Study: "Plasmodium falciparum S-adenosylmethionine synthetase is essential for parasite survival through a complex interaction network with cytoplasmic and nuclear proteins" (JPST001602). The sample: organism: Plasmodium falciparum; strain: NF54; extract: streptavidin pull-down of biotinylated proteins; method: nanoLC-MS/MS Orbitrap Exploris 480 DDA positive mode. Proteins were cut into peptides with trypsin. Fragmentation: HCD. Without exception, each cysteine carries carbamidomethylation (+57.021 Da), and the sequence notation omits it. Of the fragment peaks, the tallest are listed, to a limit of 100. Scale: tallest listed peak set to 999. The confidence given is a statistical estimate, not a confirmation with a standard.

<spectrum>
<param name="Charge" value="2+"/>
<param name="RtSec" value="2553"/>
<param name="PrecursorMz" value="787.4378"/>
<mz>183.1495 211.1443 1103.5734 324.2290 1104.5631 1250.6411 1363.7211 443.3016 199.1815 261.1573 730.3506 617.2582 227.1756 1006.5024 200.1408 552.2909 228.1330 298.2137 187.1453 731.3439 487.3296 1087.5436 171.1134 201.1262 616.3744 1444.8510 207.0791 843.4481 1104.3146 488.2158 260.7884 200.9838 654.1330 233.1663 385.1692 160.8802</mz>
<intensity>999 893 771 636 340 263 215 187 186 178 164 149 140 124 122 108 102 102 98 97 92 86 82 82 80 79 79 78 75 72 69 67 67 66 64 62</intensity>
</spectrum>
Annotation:
- 183.1495: a2
- 211.1443: b2
- 1103.5734: y9
- 324.2290: b3
- 1250.6411: y10
- 1363.7211: y11
- 199.1815: internal IL-CO
- 261.1573: y2
- 617.2582: internal PFNEE
- 227.1756: internal IL
- 1006.5024: y8
- 200.1408: internal LN-CO
- 552.2909: y9++
- 228.1330: internal LN
- 487.3296: y4
- 1087.5436: b9
- 616.3744: y5
- 488.2158: internal PFNE
Suggested sequence: PILFPFNEELLNK [confident, 99%]
PTMs: none | Elemental formula: C76H116N16O20 | Theoretical neutral mass: 1572.8552 Da | Precursor error: +3.7 ppm | Cleavages seen: 7 of 12 | Order taken from the database: P1-I2, F6-E8, N12-K13